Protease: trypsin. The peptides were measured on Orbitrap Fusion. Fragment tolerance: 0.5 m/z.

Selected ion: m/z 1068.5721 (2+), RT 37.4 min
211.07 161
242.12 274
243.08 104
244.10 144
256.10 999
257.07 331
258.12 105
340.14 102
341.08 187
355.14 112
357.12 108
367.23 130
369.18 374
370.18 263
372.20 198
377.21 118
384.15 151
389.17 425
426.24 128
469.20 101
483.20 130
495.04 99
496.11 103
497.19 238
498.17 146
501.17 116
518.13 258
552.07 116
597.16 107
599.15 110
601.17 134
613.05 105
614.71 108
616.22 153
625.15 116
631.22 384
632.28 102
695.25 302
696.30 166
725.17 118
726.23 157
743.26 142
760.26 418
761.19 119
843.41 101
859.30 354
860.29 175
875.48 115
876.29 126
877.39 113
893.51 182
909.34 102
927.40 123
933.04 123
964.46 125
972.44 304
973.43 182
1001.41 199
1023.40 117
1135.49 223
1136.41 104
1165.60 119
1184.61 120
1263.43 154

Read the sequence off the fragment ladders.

For the precursor at m/z 1068.5721 in charge state 2+, the neutral mass is 2135.130 Da.

y series | from C-terminus | start H2O + H+ (19.018):
y? 389.17: +370.15 = a gap, not read here
y? 518.13: +128.96 = E
y? 631.22: +113.09 = L/I
y? 760.26: +129.04 = E
y? 859.30: +99.04 = V
y? 972.44: +113.14 = L/I
y? 1135.49: +163.05 = Y
y? 1263.43: +127.94 = K/Q
Subtract the last y ion from the whole peptide (MH+): 872.71 = a gap, not read here

b ladder (N-terminus first), start = proton (1.007):
b? 256.10: +255.09 = tentatively R + V, order unknown
b? 369.18: +113.08 = L/I
b? 497.19: +128.01 = K/Q
b? 625.15: +127.96 = K/Q
b? 726.23: +101.08 = T
b? 1001.41: +275.18 = tentatively C(+57.02) + D, or F + K/Q, or K/Q + M(+15.99), order unknown

Joining the ladders at b 726.23 and y 1263.43: 147.48 = F

Sequence with mass gaps: [255.09 Da]L(K/Q)(K/Q)TF(K/Q)YLVELE[370.15 Da]. L = Leu or Ile.

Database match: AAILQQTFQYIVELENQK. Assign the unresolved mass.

Gap 255.09 -> AAI (255.158)
Gap 370.15 -> NQK (370.196)
The peptide's calculated mass is 2135.126 Da.

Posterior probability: 0.99
Fragment assignments: {"b3": 256.10, "a4": 341.08, "b4": 369.18, "y3": 389.17, "a5": 469.20, "b5": 497.19, "y4": 518.13, "a6": 597.16, "b6": 625.15, "y5": 631.22, "y5 M+1": 632.28, "b7": 726.23, "y6-NH3": 743.26, "y6": 760.26, "y6 M+1": 761.19, "y7": 859.30, "y7 M+1": 860.29, "y8": 972.44, "y8 M+1": 973.43, "b9": 1001.41, "y9": 1135.49, "y9 M+1": 1136.41, "y10": 1263.43}